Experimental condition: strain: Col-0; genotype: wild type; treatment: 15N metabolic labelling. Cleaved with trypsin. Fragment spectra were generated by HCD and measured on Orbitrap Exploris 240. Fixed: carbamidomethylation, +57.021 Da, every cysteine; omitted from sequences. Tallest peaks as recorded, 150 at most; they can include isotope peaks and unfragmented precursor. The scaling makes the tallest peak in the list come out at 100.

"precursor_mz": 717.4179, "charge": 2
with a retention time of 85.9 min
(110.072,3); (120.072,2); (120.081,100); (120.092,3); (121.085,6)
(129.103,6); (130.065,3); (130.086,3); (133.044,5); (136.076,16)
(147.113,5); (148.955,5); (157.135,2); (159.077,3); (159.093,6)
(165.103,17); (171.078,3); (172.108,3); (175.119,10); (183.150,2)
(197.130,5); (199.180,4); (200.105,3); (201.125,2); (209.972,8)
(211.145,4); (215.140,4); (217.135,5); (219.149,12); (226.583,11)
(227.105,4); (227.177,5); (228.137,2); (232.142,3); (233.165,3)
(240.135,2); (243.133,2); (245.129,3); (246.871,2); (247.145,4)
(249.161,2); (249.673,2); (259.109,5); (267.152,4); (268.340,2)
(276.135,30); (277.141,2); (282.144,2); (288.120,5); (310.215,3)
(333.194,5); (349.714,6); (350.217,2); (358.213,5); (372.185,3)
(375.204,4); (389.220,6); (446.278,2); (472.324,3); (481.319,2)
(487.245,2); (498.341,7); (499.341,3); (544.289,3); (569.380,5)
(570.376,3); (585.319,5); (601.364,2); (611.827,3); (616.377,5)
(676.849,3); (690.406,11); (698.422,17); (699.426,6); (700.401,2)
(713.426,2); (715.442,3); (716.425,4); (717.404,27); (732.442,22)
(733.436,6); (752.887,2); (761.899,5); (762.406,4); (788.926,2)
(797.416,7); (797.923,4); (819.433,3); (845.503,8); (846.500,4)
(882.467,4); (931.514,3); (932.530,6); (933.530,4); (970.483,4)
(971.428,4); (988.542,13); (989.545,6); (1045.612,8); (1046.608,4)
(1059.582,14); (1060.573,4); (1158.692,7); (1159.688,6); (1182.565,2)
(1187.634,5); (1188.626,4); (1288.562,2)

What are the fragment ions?
147.113 is y1, 333.194 is y2, 446.278 is y3, 690.406 is y5, 819.433 is y6, 932.530 is y7, 1045.612 is y8, 1158.692 is y9, 276.135 is b2, 389.220 is b3, 988.542 is b8, 129.103 is y1-H2O, 130.086 is y1-NH3, 259.109 is b2-NH3, 358.213 is internal PFL, 120.081 is imm F, 159.093 is imm W, 121.085 is imm F M+1, 277.141 is b2 M+1, 933.530 is y7 M+1, 989.545 is b8 M+1, 1046.608 is y8 M+1, 1159.688 is y9 M+1

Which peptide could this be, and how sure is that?
FQILLEPFLWK 99%

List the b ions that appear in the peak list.
b2, b3 and b8.

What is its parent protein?
Protoporphyrinogen oxidase 2, chloroplastic/mitochondrial (PPOX2, Q8S9J1), residues 131 to 141; the same sequence is also encoded elsewhere (other genes: 3).

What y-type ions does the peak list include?
y1, y2, y3, y5, y6, y7, y8 and y9.